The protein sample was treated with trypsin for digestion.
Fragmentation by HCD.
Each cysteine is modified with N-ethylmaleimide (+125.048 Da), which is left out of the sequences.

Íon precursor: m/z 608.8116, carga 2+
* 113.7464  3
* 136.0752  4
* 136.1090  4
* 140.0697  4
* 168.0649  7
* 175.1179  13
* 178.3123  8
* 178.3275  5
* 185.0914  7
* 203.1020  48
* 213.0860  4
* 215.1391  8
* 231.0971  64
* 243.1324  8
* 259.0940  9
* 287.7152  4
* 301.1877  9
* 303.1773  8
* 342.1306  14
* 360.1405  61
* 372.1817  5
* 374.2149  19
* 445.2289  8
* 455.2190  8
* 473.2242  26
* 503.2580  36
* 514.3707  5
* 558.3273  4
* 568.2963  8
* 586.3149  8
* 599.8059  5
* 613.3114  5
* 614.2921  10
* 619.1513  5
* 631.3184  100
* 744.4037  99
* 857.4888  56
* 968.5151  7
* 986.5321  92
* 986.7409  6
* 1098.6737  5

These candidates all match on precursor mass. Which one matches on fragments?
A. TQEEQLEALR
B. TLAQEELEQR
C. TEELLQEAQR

Answer: C
Series b and y, matched ions: 2 for A, 3 for B and 12 for C.

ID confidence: firm
Assignments: y5 = 631.3184, y6 = 744.4037, y8 = 986.5321, b2 = 231.0971, b3 = 360.1405, y7 = 857.4888, a2 = 203.1020, y4 = 503.2580, b4 = 473.2242, y3 = 374.2149, b3-H2O = 342.1306, y1 = 175.1179, y5-NH3 = 614.2921, internal-EE = 259.0940, internal-EL-CO = 215.1391, b4-H2O = 455.2190, internal-EL = 243.1324, b5-H2O = 568.2963, y2 = 303.1773, a4 = 445.2289, b5 = 586.3149, y8-H2O = 968.5151, parent-H2O(2+) = 599.8059, y5-H2O = 613.3114, b2-H2O = 213.0860